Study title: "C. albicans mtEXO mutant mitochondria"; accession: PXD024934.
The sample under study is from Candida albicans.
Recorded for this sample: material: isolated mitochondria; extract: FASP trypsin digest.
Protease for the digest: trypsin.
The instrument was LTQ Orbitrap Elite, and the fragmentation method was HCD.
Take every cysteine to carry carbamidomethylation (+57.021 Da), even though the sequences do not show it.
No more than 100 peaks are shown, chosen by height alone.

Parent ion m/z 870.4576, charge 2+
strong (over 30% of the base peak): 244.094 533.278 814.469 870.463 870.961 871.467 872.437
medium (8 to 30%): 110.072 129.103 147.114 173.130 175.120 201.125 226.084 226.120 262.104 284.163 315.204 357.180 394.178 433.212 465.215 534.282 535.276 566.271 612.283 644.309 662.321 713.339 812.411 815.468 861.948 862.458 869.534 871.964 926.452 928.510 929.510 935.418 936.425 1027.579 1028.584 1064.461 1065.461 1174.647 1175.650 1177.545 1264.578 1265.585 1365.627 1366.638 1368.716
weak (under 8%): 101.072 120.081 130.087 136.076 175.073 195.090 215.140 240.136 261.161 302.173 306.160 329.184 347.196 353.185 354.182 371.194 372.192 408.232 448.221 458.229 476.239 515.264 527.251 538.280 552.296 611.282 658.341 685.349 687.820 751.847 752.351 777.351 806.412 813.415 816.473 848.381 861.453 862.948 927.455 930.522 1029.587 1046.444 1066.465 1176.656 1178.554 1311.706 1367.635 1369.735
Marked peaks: 175.120 (y1 +R) | 306.160 (y2 +M) | 814.469 (y7) | 928.510 (y8 +N) | 1027.579 (y9 +V) | 1174.647 (y10 +F) | 1311.706 (y11 +H) | 1368.716 (y12 +G) | 806.412 (y14(2+) +NE) | 372.192 (b3 +KNE) | 566.271 (b5 +GH) | 713.339 (b6 +F) | 812.411 (b7 +V) | 926.452 (b8 +N) | 226.120 (b2-17) | 354.182 (b3-18) | 538.280 (a5) | 685.349 (a6) | 861.453 (precursor-18(2+)) | 861.948 (precursor-17(2+)) | 870.463 (precursor(2+)) | 101.072 (immonium Q) | 110.072 (immonium H) | 120.081 (immonium F) | 813.415 (b7+i) | 815.468 (y7+i) | 816.473 (y7+2i) | 870.961 (precursor(2+)+i) | 871.467 (precursor(2+)+2i) | 871.964 (precursor(2+)+3i) | 927.455 (b8+i) | 929.510 (y8+i) | 1028.584 (y9+i) | 1029.587 (y9+2i) | 1175.650 (y10+i) | 1176.656 (y10+2i)
Sequence: KNEGHFVNPGQIIMR (confident, 99%)
Monoisotopic mass: 1738.8937 Da
Precursor mass error: +4.0 ppm
Backbone bonds with an ion: 9 of 14
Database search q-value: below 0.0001
Probably co-isolated: SSSITSIESADEPGTMK (2+), giving 147.114 (y1) | 175.073 (b2) | 262.104 (b3) | 476.239 (b5) | 533.278 (y5) | 662.321 (y6) | 777.351 (y7) | 935.418 (y9) | 1064.461 (y10) | 1177.545 (y11) | 1264.578 (y12) | 1365.627 (y13)